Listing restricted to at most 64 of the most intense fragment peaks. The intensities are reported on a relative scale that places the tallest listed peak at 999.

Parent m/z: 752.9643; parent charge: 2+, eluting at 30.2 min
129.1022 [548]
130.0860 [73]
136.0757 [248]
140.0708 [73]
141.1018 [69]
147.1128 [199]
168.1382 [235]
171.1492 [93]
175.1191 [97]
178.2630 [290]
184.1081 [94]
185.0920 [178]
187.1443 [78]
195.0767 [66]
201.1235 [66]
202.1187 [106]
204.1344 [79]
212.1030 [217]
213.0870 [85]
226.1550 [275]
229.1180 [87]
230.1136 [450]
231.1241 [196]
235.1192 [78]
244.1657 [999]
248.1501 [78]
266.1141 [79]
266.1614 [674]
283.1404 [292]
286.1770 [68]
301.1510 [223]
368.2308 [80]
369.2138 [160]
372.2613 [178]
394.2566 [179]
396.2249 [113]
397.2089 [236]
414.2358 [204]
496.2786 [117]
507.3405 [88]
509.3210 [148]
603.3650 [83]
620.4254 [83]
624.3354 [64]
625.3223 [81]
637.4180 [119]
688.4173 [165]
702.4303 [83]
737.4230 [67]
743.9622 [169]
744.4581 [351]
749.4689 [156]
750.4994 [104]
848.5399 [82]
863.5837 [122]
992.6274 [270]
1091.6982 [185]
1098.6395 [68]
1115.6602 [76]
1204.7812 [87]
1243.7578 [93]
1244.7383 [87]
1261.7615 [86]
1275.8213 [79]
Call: QTALVELLKHKPK
ID confidence: high, 99%
Share of listed intensity explained: 72%
Cleavages seen: 11 of 12
Protein: Albumin (ALB, P02769)
Protein positions: 549-561
Protein's organism: Bos taurus
Measured neutral mass: 1503.914 Da
Order taken from the database: Q1-T2
Peak annotations:
129.1022 [548] "y1-H2O"
130.0860 [73] "y1-NH3"
136.0757 [248] "none"
140.0708 [73] "none"
141.1018 [69] "none"
147.1128 [199] "y1"
168.1382 [235] "none"
171.1492 [93] "none"
175.1191 [97] "none"
178.2630 [290] "none"
184.1081 [94] "none"
185.0920 [178] "none"
187.1443 [78] "none"
195.0767 [66] "none"
201.1235 [66] "int VE-CO"
202.1187 [106] "a2"
204.1344 [79] "none"
212.1030 [217] "b2-H2O"
213.0870 [85] "b2-NH3"
226.1550 [275] "y2-H2O"
229.1180 [87] "int VE"
230.1136 [450] "b2"
231.1241 [196] "none"
235.1192 [78] "none"
244.1657 [999] "y2"
248.1501 [78] "none"
266.1141 [79] "none"
266.1614 [674] "int KH"
283.1404 [292] "b3-H2O"
286.1770 [68] "int TAL"
301.1510 [223] "b3"
368.2308 [80] "none"
369.2138 [160] "none"
372.2613 [178] "y3"
394.2566 [179] "int KHK"
396.2249 [113] "b4-H2O"
397.2089 [236] "b4-NH3"
414.2358 [204] "b4"
496.2786 [117] "b5-NH3"
507.3405 [88] "int LKHK"
509.3210 [148] "y4"
603.3650 [83] "none"
620.4254 [83] "none"
624.3354 [64] "b6-H2O"
625.3223 [81] "b6-NH3"
637.4180 [119] "y5"
688.4173 [165] "none"
702.4303 [83] "none"
737.4230 [67] "b7-H2O"
743.9622 [169] "precursor-H2O^2"
744.4581 [351] "precursor-NH3^2"
749.4689 [156] "none"
750.4994 [104] "y6"
848.5399 [82] "none"
863.5837 [122] "y7"
992.6274 [270] "y8"
1091.6982 [185] "y9"
1098.6395 [68] "none"
1115.6602 [76] "b10-H2O"
1204.7812 [87] "y10"
1243.7578 [93] "b11-H2O"
1244.7383 [87] "b11-NH3"
1261.7615 [86] "b11"
1275.8213 [79] "y11"

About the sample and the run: The specimen is from Homo sapiens. The protein sample was treated with trypsin for digestion. For these measurements the instrument was Orbitrap Fusion Lumos and fragmentation was done by HCD.